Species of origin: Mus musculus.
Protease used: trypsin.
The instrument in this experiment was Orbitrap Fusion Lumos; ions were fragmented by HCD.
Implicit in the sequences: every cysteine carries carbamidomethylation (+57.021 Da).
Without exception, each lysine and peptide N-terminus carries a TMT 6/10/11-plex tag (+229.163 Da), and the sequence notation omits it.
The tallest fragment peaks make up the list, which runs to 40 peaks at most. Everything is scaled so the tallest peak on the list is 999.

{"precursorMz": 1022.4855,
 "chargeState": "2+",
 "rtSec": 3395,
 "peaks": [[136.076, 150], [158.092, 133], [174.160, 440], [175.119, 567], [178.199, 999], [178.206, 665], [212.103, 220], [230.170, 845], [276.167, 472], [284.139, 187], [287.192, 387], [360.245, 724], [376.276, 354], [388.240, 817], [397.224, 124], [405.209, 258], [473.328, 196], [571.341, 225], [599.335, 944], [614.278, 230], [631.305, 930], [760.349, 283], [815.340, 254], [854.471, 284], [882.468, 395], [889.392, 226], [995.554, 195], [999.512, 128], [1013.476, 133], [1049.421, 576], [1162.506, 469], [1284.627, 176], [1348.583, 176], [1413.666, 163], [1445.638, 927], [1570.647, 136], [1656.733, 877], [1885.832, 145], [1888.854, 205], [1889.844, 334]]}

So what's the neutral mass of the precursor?
In daltons, 2042.956, from (m/z − 1.00728) × 2.

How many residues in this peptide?
Its length is 15 residues.

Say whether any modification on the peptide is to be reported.
Nope.

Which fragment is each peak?
175.119 y1 +R
276.167 y2 +T
405.209 y3 +E
631.305 y5 +PE
760.349 y6 +E
889.392 y7 +E
1049.421 y8 +C
1162.506 y9 +L
1348.583 y10 +W
1445.638 y11 +P
1656.733 y13 +PN
287.192 b1 +G
388.240 b2 +T
599.335 b4 +PN
882.468 b6 +PW
995.554 b7 +L
1284.627 b9 +CE
1413.666 b10 +E
158.092 y1-NH3
614.278 y5-NH3
360.245 a2
571.341 a4
854.471 a6
1013.476 prec-H2O 2+
212.103 internal-PN
284.139 internal-PW
397.224 internal-PWL
815.340 internal-PWLCEE
230.170 tag ion

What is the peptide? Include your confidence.
GTPNPWLCEEPEETR (confidence 0.99)

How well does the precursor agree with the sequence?
Calculated m/z 1022.4858 implies an error of -0.3 ppm.

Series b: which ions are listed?
b1, b2, b4, b6, b7, b9 and b10.

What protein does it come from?
Syntaxin-8 (Stx8, O88983), residues 119 to 133.

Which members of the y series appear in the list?
y1, y2, y3, y5, y6, y7, y8, y9, y10, y11 and y13.